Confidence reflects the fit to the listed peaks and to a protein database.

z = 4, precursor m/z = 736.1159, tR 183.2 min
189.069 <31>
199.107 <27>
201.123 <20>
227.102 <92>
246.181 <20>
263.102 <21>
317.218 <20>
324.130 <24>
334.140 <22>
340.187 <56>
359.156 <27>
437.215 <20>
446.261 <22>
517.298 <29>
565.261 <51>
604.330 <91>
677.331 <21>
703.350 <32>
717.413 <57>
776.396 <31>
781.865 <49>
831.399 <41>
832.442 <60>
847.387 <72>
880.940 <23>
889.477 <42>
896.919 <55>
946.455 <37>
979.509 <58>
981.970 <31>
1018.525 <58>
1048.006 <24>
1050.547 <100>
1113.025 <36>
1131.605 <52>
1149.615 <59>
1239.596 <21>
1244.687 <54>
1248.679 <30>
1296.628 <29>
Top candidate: MGSNM[Oxidation]VEHLLELGHEVVAFDLSAEAVK
Confidence: 0.75
Also possible: M[Oxidation]GSNMVEHLLELGHEVVAFDLSAEAVK [0.15]
Positional isomers that this scan does not fully resolve.
Protein match: 6-phosphogluconate dehydrogenase, decarboxylating, putative (CT1874, Q8KBB5)
Location: 1-27
Assignments for the first candidate:
189.069 <31> b2
199.107 <27> n/a
201.123 <20> internal-LS
227.102 <92> n/a
246.181 <20> y2
263.102 <21> internal-FD
317.218 <20> y3
324.130 <24> internal-GHE
334.140 <22> internal-AFD
340.187 <56> n/a
359.156 <27> internal-SAEA
437.215 <20> internal-ELGH
446.261 <22> y4
517.298 <29> y5
565.261 <51> b15+++
604.330 <91> y6
677.331 <21> n/a
703.350 <32> n/a
717.413 <57> y7
776.396 <31> n/a
781.865 <49> n/a
831.399 <41> n/a
832.442 <60> y8
847.387 <72> b15++
880.940 <23> n/a
889.477 <42> n/a
896.919 <55> b16++
946.455 <37> b17++
979.509 <58> y9
981.970 <31> b18++
1018.525 <58> n/a
1048.006 <24> n/a
1050.547 <100> y10
1113.025 <36> b20++
1131.605 <52> y11-H2O
1149.615 <59> y11
1239.596 <21> b23-H2O++
1244.687 <54> n/a
1248.679 <30> y12
1296.628 <29> n/a

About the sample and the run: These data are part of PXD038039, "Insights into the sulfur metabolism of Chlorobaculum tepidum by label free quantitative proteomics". The sample originates from Chlorobaculum tepidum TLS. The sample: material: whole cell lysate; time: 40 hours post incubation. Digestion of the proteins employed trypsin. The data were collected using HCD fragmentation.